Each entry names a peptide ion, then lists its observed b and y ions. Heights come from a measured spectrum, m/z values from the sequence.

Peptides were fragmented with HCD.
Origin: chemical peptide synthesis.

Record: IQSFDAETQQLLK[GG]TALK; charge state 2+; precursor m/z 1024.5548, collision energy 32
147.113 (26) (y(1)); 242.150 (100) (b(2)); 260.197 (22) (y(2)); 329.182 (47) (b(3));
331.234 (35) (y(3)); 432.282 (67) (y(4)); 591.277 (8) (b(5)); 674.420 (85) (y(5));
787.504 (63) (y(6)); 900.588 (48) (y(7)); 968.013 (9) (y(16) 2+); 1020.463 (16) (b(9));
1028.646 (47) (y(8)); 1156.705 (39) (y(9)); 1257.753 (93) (y(10)); 1386.795 (65) (y(11));
1457.832 (46) (y(12)); 1572.859 (46) (y(13)); 1719.928 (20) (y(14)); 1806.960 (35) (y(15))

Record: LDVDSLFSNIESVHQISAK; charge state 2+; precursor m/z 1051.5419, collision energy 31
147.113 (8) (y(1)); 218.150 (10) (y(2)); 229.118 (27) (b(2)); 305.182 (54) (y(3));
418.266 (16) (y(4)); 443.214 (10) (b(4)); 530.246 (36) (b(5)); 546.325 (27) (y(5));
643.330 (29) (b(6)); 683.383 (59) (y(6)); 730.381 (11) (y(13) 2+); 869.484 (43) (y(8));
998.527 (73) (y(9)); 1111.611 (33) (y(10)); 1225.654 (44) (y(11)); 1312.686 (98) (y(12));
1459.754 (100) (y(13))

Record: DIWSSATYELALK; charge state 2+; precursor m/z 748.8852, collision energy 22
147.113 (6) (y(1)); 229.118 (18) (b(2)); 260.197 (8) (y(2)); 331.234 (7) (y(3));
415.198 (21) (b(3)); 444.318 (5) (y(4)); 502.230 (14) (b(4)); 573.361 (5) (y(5));
589.262 (2) (b(5)); 634.830 (100) (y(11) 2+); 660.299 (4) (b(6)); 736.424 (13) (y(6));
761.346 (3) (b(7)); 837.472 (27) (y(7)); 908.509 (28) (y(8)); 995.541 (42) (y(9));
1053.452 (2) (b(9)); 1082.573 (66) (y(10)); 1166.536 (2) (b(10)); 1237.573 (4) (b(11));
1268.652 (30) (y(11))

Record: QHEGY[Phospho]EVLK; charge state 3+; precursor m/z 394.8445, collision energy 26
147.113 (100) (y(1)); 260.197 (53) (y(2)); 266.125 (7) (b(2)); 348.113 (3) (b(5) 2+);
359.265 (25) (y(3)); 452.189 (8) (b(4)); 488.308 (15) (y(4)); 527.734 (9) (y(8) 2+);
731.338 (3) (y(5)); 788.359 (16) (y(6)); 824.261 (3) (b(6)); 917.402 (3) (y(7))